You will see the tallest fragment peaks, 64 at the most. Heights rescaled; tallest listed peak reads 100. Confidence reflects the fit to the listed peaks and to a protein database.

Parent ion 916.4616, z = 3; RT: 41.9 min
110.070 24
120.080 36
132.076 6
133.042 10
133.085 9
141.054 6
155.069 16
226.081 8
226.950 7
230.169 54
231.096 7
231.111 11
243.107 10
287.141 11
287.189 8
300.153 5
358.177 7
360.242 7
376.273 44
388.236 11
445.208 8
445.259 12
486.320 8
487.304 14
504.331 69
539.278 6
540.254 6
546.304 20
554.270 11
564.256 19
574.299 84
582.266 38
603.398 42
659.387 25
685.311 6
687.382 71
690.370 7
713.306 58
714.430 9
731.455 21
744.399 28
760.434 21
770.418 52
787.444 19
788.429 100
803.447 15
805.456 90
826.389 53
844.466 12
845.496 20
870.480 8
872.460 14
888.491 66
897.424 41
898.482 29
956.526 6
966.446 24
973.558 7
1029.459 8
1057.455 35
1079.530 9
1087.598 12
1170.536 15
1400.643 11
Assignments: 376.273 y1 +K[TMT6plex], 504.331 y2 +Q, 603.398 y3 +V, 731.455 y4 +Q, 845.496 y5 +N, 973.558 y6 +Q, 1087.598 y7 +N, 287.141 b2 +[Acetyl]-MI, 358.177 b3 +A, 445.208 b4 +S, 582.266 b5 +H, 713.306 b6 +M, 826.389 b7 +I, 897.424 b8 +A, 1057.455 b9 +C[Carbamidomethyl], 1170.536 b10 +L, 486.320 y2-H2O, 487.304 y2-NH3, 714.430 y4-NH3, 956.526 y6-NH3, 564.256 b5-H2O, 1400.643 b12-H2O, 554.270 a5, 685.311 a6, 1029.459 a9, 110.070 imm(H), 120.080 imm(F), 133.042 imm(C(cam)), 230.169 whole tag
Best candidate: [Acetyl]-MIASHMIAC[Carbamidomethyl]LFTELNQNQVQK[TMT6plex] (prob. 0.99)
Modified residues: acetylation on the N-terminus, carbamidomethylation on C9 and a TMT 6/10/11-plex tag on K21 | Chemical formula: C116[13C]4H196N31[15N]O35S3 | Monoisotopic mass: 2746.3808 Da | Intensity explained: 46% | Bonds covered: 16 of 20 | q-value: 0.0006 | Neutral mass: 2746.363 Da | Residues the ladder does not order: M1-I2, F11-L14

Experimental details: Proteins were proteolysed with trypsin. Peptide fragmentation: HCD.